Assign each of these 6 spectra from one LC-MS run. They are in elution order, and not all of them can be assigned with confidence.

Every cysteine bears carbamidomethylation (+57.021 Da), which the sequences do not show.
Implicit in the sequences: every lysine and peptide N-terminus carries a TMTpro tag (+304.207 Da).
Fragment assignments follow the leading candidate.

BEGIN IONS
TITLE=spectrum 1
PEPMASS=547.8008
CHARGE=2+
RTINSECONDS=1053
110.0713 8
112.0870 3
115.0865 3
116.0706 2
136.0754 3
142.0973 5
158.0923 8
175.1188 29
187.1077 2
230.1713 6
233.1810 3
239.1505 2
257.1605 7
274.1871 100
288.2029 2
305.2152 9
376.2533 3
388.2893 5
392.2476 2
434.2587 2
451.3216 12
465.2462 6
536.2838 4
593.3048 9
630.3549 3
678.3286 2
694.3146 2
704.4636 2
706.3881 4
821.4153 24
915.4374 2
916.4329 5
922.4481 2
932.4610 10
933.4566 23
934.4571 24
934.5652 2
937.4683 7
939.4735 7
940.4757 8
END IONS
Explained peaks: y1 +R (175.1188), y2 +V (274.1871), y6 (630.3549), b1 +C (465.2462), b2 +A (536.2838), b3 +G (593.3048), b4 +I (706.3881), b5 +D (821.4153), y1-NH3 (158.0923), y2-NH3 (257.1605), imm R-NH3 (112.0870), tag ion (305.2152)
Candidate peptides:
- CAGIDVR - 99%
Calculated monoisotopic mass: 1093.5875 Da | Bond coverage: 6 of 6 | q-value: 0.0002 | Protein: Methionine aminopeptidase 2 (METAP2, P50579)

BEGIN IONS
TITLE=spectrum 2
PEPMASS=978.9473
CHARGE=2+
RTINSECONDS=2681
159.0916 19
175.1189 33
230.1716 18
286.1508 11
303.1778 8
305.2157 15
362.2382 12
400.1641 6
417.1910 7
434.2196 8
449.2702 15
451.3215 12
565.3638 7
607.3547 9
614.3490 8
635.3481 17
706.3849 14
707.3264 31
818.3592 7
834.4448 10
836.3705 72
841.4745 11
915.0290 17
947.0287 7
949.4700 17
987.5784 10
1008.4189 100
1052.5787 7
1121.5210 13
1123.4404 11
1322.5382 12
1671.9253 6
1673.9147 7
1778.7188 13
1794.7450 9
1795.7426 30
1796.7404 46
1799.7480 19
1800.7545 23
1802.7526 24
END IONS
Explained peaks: y1 +R (175.1189), y2 +Q (303.1778), y3 +M (434.2196), y5 +SW (707.3264), y6 +E (836.3705), y8 +GD (1008.4189), y9 +D (1123.4404), y11 +AQ (1322.5382), b1 +G (362.2382), b2 +S (449.2702), b3 +W (635.3481), b4 +A (706.3849), b5 +Q (834.4448), b6 +D (949.4700), b8 +GD (1121.5210), y2-NH3 (286.1508), y3-NH3 (417.1910), y6-H2O (818.3592), a3 (607.3547), imm W (159.0916), tag ion (305.2157)
Candidate peptides:
- GSWAQDGDESWMQR - 99%
Calculated monoisotopic mass: 1955.8757 Da | Bond coverage: 11 of 13 | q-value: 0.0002 | Protein: Lysine-specific demethylase 2A (KDM2A, Q9Y2K7)

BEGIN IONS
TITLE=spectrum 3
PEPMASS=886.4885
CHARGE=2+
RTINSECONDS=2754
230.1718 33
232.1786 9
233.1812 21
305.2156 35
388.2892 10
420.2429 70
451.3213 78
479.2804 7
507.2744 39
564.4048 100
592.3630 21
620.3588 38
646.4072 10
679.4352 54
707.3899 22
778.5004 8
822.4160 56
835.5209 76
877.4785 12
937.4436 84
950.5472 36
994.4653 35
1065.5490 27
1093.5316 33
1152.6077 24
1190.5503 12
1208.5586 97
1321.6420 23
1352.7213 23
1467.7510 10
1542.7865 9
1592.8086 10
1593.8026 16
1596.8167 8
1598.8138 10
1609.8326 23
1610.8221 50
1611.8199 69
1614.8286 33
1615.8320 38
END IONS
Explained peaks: y1 +K (451.3213), y2 +L (564.4048), y3 +D (679.4352), y4 +V (778.5004), y5 +G (835.5209), y6 +D (950.5472), y8 +SD (1152.6077), y10 +SL (1352.7213), b1 +D (420.2429), b2 +S (507.2744), b3 +L (620.3588), b4 +S (707.3899), b5 +D (822.4160), b6 +D (937.4436), b7 +G (994.4653), b8 +V (1093.5316), b9 +D (1208.5586), b10 +L (1321.6420), b9-H2O (1190.5503), a2 (479.2804), a3 (592.3630), parent-H2O 2+ (877.4785), tag ion (305.2156)
Candidate peptides:
- DSLSDDGVDLK - 90%
Calculated monoisotopic mass: 1770.9497 Da | Bond coverage: 10 of 10 | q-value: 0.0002 | Protein: Tyrosine-protein kinase Lyn (LYN, P07948)

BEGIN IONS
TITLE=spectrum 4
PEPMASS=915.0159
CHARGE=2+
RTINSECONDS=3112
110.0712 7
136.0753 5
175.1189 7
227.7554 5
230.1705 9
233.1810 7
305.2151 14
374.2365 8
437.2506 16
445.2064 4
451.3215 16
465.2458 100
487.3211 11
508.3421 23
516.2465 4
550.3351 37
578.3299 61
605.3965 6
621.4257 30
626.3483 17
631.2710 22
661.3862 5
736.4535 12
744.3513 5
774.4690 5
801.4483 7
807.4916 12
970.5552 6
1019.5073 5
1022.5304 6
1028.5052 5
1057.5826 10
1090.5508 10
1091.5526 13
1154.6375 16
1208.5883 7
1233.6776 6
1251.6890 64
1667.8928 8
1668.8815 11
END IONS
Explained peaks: y1 +K (451.3215), y2 +G (508.3421), y3 +L (621.4257), y4 +D (736.4535), y5 +A (807.4916), y6 +Y (970.5552), y7 +S (1057.5826), y8 +P (1154.6375), y9 +P (1251.6890), y9 2+ (626.3483), b1 +C (465.2458), b2 +I (578.3299), b6 (1022.5304), b8 +AD (1208.5883), y9-H2O (1233.6776), a1 (437.2506), a2 (550.3351), internal PPSY (445.2064), internal PPSYA (516.2465), internal PPSYAD (631.2710), imm Y (136.0753), tag ion (305.2151)
Candidate peptides:
- CIPPSYADLGK - 90%
Calculated monoisotopic mass: 1828.0050 Da | Bond coverage: 10 of 10 | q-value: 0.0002 | Protein: Non-selective voltage-gated ion channel VDAC2 (VDAC2, P45880)

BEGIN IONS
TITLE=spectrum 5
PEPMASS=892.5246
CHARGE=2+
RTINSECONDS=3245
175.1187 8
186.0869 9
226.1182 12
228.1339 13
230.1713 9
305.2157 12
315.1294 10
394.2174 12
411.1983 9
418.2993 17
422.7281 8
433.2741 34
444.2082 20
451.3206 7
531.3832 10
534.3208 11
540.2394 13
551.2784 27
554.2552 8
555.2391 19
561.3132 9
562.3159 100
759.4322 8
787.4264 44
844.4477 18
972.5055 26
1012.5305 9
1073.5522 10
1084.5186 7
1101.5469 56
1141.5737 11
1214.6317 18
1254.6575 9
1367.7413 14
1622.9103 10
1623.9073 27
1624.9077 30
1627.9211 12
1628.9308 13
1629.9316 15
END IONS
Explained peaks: y1 +R (175.1187), b1 +L (418.2993), b2 +L (531.3832), tag ion (305.2157)
Candidate peptides:
- LLLEQGAAVAQPNR - 60%
- YKVWMRHR - 10%
Another sequence also explains some of the peaks.

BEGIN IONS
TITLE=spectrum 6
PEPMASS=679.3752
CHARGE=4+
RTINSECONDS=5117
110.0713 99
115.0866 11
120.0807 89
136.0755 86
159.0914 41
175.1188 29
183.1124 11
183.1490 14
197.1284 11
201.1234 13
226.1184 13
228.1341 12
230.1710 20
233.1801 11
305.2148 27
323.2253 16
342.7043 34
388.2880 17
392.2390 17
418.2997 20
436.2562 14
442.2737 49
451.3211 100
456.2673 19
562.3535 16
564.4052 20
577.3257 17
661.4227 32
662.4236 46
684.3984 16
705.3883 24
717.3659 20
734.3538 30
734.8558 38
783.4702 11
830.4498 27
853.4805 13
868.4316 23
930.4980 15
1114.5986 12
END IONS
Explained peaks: y1 +R (175.1188), y5 (717.3659), y6 +L (830.4498), y9 +GNI (1114.5986), b1 +H (442.2737), b3 +IE (684.3984), b3 2+ (342.7043), b4 +V (783.4702), b4 2+ (392.2390), b5 2+ +Q (456.2673), imm H (110.0713), imm Y (136.0755), tag ion (305.2148)
Candidate peptides:
- HIEVQILGDQYGNILHLYER - 90%
Calculated monoisotopic mass: 2713.4512 Da | Bond coverage: 8 of 19 | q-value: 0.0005 | Protein: Pyruvate carboxylase, mitochondrial (PC, P11498)

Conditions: Species of origin: Homo sapiens. Experimental condition: material: cells. Proteolysis: trypsin. Fragmented by HCD.